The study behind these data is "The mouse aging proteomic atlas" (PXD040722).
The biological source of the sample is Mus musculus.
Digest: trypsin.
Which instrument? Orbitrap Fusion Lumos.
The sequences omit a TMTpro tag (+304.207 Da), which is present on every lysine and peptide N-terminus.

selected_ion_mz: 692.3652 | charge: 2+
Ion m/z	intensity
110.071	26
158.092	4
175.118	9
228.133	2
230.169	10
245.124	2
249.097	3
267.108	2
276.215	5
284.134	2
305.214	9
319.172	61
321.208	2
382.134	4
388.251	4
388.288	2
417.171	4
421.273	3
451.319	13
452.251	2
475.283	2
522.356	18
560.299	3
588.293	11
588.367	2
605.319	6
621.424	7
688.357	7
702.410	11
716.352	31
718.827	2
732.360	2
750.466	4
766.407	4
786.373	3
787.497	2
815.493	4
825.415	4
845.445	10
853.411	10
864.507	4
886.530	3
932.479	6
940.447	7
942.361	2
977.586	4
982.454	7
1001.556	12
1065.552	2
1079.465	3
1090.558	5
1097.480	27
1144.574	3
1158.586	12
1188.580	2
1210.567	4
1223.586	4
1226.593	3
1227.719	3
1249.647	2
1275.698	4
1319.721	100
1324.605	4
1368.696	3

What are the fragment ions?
{"y1": 175.118, "y3": 319.172, "y7": 732.360, "y8": 845.445, "y9": 932.479, "b1": 452.251, "b4": 766.407, "b7": 1065.552, "y1-NH3": 158.092, "y2-NH3": 245.124, "y4-NH3": 417.171, "b2-CH4SO": 475.283, "b3-CH4SO": 588.367, "b4-CH4SO": 702.410, "b5-CH4SO": 815.493, "b6-CH4SO": 886.530, "b7-CH4SO": 1001.556, "whole tag": 305.214}

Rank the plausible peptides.
M(ox)SLNIADGSR
Reliability: 0.99

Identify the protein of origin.
E3 ubiquitin-protein ligase AMFR (Amfr, Q9R049), residues 380 to 389.